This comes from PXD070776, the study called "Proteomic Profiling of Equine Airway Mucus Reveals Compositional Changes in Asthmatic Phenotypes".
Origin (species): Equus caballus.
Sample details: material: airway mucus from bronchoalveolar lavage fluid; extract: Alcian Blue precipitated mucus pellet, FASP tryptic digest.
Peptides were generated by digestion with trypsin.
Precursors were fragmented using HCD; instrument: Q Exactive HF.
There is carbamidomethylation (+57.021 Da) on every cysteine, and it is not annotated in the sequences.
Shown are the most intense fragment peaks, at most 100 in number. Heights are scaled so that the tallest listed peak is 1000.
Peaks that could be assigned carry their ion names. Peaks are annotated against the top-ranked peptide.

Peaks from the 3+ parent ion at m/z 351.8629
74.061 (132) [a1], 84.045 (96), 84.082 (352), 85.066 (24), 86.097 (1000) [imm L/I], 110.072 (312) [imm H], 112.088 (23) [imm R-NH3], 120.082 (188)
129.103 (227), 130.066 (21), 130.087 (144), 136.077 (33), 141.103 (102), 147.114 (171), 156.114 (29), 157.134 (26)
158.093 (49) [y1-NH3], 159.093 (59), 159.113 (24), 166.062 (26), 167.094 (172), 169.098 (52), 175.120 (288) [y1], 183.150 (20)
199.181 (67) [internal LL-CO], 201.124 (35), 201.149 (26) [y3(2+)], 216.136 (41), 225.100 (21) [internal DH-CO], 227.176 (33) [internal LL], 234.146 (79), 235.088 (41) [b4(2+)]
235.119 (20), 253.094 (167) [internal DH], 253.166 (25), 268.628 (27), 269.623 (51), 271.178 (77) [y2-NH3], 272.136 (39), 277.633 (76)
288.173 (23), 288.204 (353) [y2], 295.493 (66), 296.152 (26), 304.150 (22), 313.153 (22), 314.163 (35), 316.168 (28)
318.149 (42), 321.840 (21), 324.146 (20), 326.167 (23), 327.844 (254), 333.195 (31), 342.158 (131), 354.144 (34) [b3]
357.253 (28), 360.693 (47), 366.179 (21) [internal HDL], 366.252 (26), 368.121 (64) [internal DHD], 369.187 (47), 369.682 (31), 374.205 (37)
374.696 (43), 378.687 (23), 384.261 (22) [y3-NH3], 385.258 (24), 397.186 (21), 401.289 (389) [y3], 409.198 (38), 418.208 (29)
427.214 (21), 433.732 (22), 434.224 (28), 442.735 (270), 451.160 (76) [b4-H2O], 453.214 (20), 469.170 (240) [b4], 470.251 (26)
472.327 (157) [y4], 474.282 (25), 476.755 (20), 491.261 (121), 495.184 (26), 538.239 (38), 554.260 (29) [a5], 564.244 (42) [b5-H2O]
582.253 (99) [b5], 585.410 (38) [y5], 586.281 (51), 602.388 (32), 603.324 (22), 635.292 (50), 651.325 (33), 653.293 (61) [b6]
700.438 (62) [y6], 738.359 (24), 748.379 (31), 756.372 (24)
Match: TDHDLALLR (secure, 99%)
PTMs: none
Molecular formula: C45H76N14O15
Calculated monoisotopic mass: 1052.5615 Da
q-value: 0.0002
Protein match: Coagulation factor VII (F7, F7ABW7)
Precursor neutral mass: 1052.567 Da
Order taken from the database: T1-H3